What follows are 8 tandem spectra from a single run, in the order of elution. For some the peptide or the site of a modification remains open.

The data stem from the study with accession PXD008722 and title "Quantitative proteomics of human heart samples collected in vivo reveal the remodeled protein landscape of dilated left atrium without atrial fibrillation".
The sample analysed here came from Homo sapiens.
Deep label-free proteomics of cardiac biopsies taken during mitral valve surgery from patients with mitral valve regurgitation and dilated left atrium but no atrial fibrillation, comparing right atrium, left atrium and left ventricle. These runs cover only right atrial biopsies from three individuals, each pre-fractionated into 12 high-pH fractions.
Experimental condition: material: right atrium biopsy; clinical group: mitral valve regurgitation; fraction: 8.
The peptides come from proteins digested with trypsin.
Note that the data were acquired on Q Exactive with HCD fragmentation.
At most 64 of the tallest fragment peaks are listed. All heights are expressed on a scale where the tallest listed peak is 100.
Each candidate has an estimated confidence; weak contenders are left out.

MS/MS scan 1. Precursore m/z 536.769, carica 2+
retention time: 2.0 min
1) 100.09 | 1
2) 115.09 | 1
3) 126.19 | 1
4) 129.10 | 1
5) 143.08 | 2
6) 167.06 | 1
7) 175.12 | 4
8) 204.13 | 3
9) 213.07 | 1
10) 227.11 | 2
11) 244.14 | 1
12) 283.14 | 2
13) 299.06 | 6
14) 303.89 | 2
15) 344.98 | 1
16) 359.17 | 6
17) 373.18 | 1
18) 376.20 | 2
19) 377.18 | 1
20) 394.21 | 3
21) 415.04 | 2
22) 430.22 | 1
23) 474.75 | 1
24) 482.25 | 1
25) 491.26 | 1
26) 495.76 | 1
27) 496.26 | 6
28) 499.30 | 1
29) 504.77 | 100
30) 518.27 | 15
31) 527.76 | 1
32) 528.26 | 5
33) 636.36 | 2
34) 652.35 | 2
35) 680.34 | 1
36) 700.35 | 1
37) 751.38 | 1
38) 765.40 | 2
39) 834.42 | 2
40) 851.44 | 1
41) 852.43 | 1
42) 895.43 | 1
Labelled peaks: 175.12 is y1, 700.35 is y6, 244.14 is b2, 373.18 is b3, 680.34 is b6, 751.38 is b7, 376.20 is b7^2, 499.30 is y5-CH4SO, 636.36 is y6-CH4SO, 765.40 is y7-CH4SO, 227.11 is b2-NH3, 834.42 is b8-CH4SO, 652.35 is a6, 504.77 is precursor-CH4SO^2, 527.76 is precursor-H2O^2, 528.26 is precursor-NH3^2
First choice: SREHGIAM(+15.99)R (confidence 0.90)
Modified residues: oxidation on M8

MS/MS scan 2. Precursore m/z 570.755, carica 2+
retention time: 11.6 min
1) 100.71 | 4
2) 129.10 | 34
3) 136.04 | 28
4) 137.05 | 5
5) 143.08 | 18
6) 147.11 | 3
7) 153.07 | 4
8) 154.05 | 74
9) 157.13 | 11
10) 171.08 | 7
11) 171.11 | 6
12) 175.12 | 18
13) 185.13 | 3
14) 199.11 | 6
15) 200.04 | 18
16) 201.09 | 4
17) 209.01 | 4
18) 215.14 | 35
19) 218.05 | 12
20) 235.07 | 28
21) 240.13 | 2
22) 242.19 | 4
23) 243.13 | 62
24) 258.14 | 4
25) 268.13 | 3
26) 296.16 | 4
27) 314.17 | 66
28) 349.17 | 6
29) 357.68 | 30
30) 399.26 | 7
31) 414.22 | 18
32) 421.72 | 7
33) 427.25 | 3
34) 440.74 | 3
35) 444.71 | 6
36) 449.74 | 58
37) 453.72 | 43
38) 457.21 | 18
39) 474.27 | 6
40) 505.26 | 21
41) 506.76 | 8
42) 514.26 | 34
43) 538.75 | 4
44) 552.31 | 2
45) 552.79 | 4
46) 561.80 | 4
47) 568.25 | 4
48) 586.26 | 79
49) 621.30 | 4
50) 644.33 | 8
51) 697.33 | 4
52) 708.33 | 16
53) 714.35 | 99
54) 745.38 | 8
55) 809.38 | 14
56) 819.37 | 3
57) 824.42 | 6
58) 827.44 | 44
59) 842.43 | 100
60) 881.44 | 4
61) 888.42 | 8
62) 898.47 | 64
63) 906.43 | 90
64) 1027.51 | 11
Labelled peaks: 175.12 is y1, 474.27 is y4, 621.30 is y5, 708.33 is y6, 809.38 is y7, 906.43 is y8, 453.72 is y8^2, 235.07 is b2, 644.33 is y6-CH4SO, 745.38 is y7-CH4SO, 842.43 is y8-CH4SO, 888.42 is y8-H2O, 421.72 is y8-CH4SO^2, 444.71 is y8-H2O^2, 171.08 is b2-CH4SO, 268.13 is b3-CH4SO, 538.75 is precursor-CH4SO^2
First choice: SM(+15.99)PTSM(+15.99)ALDR (confidence 0.99)
Modified residues: oxidation on M2 and oxidation on M6

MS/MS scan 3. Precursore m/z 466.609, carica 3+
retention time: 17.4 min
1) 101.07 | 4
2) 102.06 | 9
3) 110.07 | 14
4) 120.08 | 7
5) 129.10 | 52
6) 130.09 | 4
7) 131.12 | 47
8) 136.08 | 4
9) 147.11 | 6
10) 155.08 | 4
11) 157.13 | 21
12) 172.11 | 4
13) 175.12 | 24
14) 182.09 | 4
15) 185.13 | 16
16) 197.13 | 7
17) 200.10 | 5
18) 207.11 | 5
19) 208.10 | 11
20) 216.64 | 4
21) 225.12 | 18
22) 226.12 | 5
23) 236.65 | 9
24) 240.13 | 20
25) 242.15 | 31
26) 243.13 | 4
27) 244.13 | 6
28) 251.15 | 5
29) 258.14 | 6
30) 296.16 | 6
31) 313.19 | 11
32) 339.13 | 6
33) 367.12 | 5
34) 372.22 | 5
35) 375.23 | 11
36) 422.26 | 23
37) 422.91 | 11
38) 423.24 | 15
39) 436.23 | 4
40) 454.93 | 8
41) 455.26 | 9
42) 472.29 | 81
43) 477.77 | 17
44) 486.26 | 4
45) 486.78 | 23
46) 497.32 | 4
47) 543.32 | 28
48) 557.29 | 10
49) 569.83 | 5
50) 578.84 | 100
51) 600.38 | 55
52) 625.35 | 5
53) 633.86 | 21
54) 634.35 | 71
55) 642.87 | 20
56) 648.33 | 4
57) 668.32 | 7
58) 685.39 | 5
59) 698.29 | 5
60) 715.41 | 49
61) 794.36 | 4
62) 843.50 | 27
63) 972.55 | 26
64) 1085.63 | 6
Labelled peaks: 175.12 is y1, 375.23 is y3, 472.29 is y4, 236.65 is y4^2, 600.38 is y5, 715.41 is y6, 843.50 is y7, 422.26 is y7^2, 972.55 is y8, 486.78 is y8^2, 1085.63 is y9, 543.32 is y9^2, 578.84 is y10^2, 642.87 is y11^2, 242.15 is b2, 313.19 is b3, 455.26 is y4-NH3, 477.77 is y8-H2O^2, 569.83 is y10-H2O^2, 633.86 is y11-H2O^2, 634.35 is y11-NH3^2, 225.12 is b2-NH3, 296.16 is b3-NH3, 157.13 is int. AL-CO, 172.11 is int. QA-CO, 185.13 is int. AL, 200.10 is int. QA, 240.13 is int. EK-H2O, 243.13 is int. LE, 244.13 is int. KD, 258.14 is int. EK, 372.22 is int. KDK, 486.26 is int. LEKD, 101.07 is immonium Q, 102.06 is immonium E
First choice: LQALEKDKPSLR (confidence 0.99)
Modified residues: none

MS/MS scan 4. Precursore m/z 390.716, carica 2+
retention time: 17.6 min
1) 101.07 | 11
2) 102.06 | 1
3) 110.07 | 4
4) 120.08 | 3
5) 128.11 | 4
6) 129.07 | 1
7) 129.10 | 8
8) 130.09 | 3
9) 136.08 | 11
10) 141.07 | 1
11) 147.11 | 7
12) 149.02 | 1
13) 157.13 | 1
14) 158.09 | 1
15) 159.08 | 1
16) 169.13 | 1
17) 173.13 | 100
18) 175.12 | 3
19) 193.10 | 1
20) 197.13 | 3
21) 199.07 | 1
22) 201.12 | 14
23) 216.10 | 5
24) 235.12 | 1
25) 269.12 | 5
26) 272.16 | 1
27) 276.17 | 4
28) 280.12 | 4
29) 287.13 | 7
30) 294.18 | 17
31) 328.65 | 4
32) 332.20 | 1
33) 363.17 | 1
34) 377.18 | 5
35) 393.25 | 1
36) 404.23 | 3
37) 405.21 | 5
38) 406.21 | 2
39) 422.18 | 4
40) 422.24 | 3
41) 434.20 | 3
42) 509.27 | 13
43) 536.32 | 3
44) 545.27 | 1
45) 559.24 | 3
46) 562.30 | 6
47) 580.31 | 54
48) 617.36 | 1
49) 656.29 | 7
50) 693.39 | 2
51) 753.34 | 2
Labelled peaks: 147.11 is y1, 294.18 is y2, 422.24 is y3, 509.27 is y4, 580.31 is y5, 693.39 is y6, 201.12 is b2, 272.16 is b3, 129.10 is y1-H2O, 130.09 is y1-NH3, 276.17 is y2-H2O, 404.23 is y3-H2O, 405.21 is y3-NH3, 562.30 is y5-H2O, 173.13 is a2, 141.07 is int. AS-H2O, 159.08 is int. AS, 216.10 is int. SQ, 269.12 is int. ASQ-H2O, 287.13 is int. ASQ, 363.17 is int. SQF, 434.20 is int. ASQF, 101.07 is immonium Q, 120.08 is immonium F
First choice: SLASQFK (confidence 0.99)
Modified residues: none

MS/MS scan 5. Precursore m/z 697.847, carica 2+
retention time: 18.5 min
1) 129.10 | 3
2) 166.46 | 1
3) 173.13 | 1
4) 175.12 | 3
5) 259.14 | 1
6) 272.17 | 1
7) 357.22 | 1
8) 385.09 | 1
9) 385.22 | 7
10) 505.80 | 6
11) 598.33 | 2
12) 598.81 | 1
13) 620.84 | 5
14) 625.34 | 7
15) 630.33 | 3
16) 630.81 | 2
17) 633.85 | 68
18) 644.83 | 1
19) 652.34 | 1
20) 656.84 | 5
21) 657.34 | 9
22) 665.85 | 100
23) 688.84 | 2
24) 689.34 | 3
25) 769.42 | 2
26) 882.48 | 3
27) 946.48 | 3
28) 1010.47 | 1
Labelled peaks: 175.12 is y1, 1010.47 is y8, 385.22 is b3, 259.14 is y2-NH3, 946.48 is y8-CH4SO, 357.22 is a3, 665.85 is precursor-CH4SO^2, 688.84 is precursor-H2O^2, 689.34 is precursor-NH3^2
First choice: RLDLM(+15.99)M(+15.99)NVNTR (confidence 0.60); alternatively something unlisted (confidence 0.40)

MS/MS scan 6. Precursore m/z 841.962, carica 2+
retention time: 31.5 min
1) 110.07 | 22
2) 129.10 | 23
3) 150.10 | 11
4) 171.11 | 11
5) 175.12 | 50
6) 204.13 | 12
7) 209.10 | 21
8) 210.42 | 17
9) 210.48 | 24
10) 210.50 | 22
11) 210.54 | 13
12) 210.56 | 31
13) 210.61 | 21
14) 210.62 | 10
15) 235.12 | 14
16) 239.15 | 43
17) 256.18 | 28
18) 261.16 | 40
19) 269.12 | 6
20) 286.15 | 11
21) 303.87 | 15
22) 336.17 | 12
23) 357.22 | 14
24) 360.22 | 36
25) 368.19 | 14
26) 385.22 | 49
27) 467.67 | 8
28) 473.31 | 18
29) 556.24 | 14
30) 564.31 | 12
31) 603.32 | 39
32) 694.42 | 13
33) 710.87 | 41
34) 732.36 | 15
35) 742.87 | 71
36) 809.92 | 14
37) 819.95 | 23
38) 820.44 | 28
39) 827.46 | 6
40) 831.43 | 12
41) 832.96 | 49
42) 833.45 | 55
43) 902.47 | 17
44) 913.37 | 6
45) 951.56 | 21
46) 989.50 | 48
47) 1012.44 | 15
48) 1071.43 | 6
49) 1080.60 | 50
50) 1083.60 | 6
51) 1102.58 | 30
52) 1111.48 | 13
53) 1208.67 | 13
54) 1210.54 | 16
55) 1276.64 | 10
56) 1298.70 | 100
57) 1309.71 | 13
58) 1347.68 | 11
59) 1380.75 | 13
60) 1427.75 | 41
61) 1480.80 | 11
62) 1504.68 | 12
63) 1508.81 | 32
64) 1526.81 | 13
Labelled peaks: 175.12 is y1, 603.32 is y5, 732.36 is y6, 831.43 is y7, 902.47 is y8, 989.50 is y9, 1102.58 is y10, 1298.70 is y12, 1427.75 is y13, 256.18 is b2, 385.22 is b3, 694.42 is b6, 951.56 is b9, 1080.60 is b10, 1208.67 is b11, 1309.71 is b12, 1380.75 is b13, 1508.81 is b14, 286.15 is y2-NH3, 239.15 is b2-NH3, 368.19 is b3-NH3, 564.31 is b5-NH3, 357.22 is a3, 1480.80 is a14, 832.96 is precursor-H2O^2, 833.45 is precursor-NH3^2, 171.11 is int. AV
First choice: VREPVISAVEQTAQR (confidence 0.99)
Modified residues: none

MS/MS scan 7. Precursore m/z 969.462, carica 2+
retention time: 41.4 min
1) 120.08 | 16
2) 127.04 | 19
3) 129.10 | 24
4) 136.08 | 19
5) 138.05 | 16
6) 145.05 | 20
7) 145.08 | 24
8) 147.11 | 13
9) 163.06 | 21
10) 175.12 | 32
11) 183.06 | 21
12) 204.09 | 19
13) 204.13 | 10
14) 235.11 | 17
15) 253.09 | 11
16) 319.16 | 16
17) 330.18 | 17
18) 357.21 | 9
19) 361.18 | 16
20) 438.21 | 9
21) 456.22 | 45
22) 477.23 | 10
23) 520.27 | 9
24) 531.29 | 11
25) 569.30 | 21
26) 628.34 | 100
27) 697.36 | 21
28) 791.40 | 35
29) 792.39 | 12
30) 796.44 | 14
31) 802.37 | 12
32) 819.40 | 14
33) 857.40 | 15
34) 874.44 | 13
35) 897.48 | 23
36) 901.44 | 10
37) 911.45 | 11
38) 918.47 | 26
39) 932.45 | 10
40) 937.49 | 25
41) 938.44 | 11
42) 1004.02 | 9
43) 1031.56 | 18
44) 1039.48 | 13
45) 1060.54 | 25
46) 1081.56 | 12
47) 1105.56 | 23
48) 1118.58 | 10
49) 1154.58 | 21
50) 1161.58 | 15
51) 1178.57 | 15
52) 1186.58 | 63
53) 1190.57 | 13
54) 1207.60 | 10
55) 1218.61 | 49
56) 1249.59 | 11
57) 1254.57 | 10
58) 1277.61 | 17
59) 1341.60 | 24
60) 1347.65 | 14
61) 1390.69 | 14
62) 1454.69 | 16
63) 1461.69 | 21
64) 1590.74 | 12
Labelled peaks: 147.11 is y1, 204.13 is y2, 319.16 is y3, 456.22 is y4, 569.30 is y5, 697.36 is y6, 796.44 is y7, 897.48 is y8, 1060.54 is y9, 1161.58 is y10, 1218.61 is y11, 1347.65 is y12, 1461.69 is y13, 1590.74 is y14, 235.11 is b2, 477.23 is b4, 129.10 is y1-H2O, 438.21 is y4-H2O, 330.18 is b3-H2O, 120.08 is immonium F, 136.08 is immonium Y
First choice: FSIENEGTYTVQIHDGK (confidence 0.99)
Modified residues: none

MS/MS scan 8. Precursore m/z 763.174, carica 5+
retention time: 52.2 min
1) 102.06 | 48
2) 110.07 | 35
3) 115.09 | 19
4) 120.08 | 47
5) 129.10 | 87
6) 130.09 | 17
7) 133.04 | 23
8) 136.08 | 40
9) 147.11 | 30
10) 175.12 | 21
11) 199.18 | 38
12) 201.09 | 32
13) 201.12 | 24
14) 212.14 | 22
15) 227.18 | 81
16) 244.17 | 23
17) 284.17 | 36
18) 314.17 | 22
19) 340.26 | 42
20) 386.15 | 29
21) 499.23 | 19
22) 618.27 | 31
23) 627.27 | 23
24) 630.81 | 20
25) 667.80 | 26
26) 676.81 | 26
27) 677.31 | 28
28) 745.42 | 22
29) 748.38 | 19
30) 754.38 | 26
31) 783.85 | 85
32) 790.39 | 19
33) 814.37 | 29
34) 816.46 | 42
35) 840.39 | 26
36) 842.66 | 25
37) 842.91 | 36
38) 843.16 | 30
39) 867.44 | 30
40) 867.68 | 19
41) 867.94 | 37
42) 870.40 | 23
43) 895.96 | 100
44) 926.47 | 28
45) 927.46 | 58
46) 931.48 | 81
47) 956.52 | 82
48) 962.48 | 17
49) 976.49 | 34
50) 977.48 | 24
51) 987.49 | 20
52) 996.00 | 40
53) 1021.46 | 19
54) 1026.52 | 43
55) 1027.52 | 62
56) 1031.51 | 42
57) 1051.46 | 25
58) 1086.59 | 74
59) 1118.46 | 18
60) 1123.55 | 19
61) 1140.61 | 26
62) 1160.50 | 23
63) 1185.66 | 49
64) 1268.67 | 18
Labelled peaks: 147.11 is y1, 284.17 is y2, 956.52 is y8, 1185.66 is y10, 867.44 is y15^2, 895.96 is y16^2, 931.48 is y17^2, 996.00 is y18^2, 1031.51 is y19^2, 627.27 is b11^2, 676.81 is b12^2, 783.85 is b14^2, 840.39 is b15^2, 129.10 is y1-H2O, 130.09 is y1-NH3, 987.49 is y18-NH3^2, 618.27 is b11-H2O^2, 667.80 is b12-H2O^2, 102.06 is a1, 201.09 is int. AE, 314.17 is int. VVD, 110.07 is immonium H, 120.08 is immonium F, 136.08 is immonium Y, 677.31 is b12^2 isotope, 867.94 is y15^2 isotope
First choice: EM(+15.99)IESM(+15.99)KEGSVVVDLAAEAGGNFETTKPGELYIHK (confidence 0.90)
Modified residues: oxidation on M2 and oxidation on M6